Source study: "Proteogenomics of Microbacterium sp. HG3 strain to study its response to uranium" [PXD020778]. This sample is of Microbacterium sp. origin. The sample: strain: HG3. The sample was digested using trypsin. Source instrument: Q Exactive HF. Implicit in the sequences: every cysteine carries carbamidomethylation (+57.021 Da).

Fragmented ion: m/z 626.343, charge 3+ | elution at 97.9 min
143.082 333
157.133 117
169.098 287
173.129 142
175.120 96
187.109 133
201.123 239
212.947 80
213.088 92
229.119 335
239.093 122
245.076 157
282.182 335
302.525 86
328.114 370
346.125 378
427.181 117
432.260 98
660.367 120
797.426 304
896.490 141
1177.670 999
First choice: AAIDETVPALVHDLVASR
Confidence: highly likely
Mods: none
Chemical formula: C82H137N23O27
Calculated monoisotopic mass: 1876.0054 Da
Matched intensity: 85%
Bond coverage: 7 of 17
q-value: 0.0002
Observed mass: 1876.007 Da
Order not fixed by the main ion series: I3-V7, P8-L10, D13-L14, V15-S17
Interpreted peaks: [(143.082, "b2"), (169.098, "int. PA"), (173.129, "int. TV-CO"), (175.120, "y1"), (201.123, "int. TV"), (229.119, "int. ID"), (245.076, "int. DE"), (282.182, "int. PAL"), (328.114, "int. DET-H2O"), (346.125, "int. DET"), (432.260, "y4"), (660.367, "y6"), (797.426, "y7"), (896.490, "y8"), (1177.670, "y11")]